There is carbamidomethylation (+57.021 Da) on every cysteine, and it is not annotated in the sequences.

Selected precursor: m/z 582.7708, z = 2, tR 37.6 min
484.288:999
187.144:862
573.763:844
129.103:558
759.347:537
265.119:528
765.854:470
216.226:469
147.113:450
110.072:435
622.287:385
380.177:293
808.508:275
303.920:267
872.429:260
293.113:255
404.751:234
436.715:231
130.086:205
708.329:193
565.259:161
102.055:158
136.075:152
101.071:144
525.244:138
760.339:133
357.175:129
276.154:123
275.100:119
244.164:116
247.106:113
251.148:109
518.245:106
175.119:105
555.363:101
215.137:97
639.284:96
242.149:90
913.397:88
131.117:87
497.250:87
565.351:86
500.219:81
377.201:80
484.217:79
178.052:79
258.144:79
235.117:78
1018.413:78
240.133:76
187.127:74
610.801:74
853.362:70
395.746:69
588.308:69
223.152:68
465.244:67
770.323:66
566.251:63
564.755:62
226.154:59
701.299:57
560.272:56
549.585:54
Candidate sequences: {"EYLHNMTEK": "confident, 99%"}
PTMs: none
Matched intensity: 49%
Protein: Succinate dehydrogenase assembly factor 2, mitochondrial (Sdhaf2, Q8C6I2)
Position in protein: 90-98
Measured neutral mass: 1163.527 Da
Annotation:
m/z 102.055: a1+
m/z 110.072: H immonium
m/z 129.103: y1-H2O+
m/z 130.086: y1-NH3+
m/z 136.075: Y immonium
m/z 147.113: y1+
m/z 251.148: internal LH
m/z 258.144: y2-H2O+
m/z 265.119: a2+
m/z 275.100: b2-H2O+
m/z 276.154: y2+
m/z 293.113: b2+
m/z 377.201: y3+
m/z 380.177: y6++
m/z 436.715: y7++
m/z 518.245: y8++
m/z 525.244: b4-H2O+
m/z 573.763: prec-H2O++
m/z 622.287: y5+
m/z 639.284: b5-H2O+
m/z 759.347: y6+
m/z 770.323: b6-H2O+
m/z 872.429: y7+
m/z 1018.413: b8+

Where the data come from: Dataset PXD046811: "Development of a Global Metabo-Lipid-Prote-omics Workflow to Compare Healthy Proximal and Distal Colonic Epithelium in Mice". In terms of species, the sample is from Mus musculus. The sample: genotype: wild type; health: healthy. The protease here was trypsin. Acquired on Q Exactive HF-X with HCD.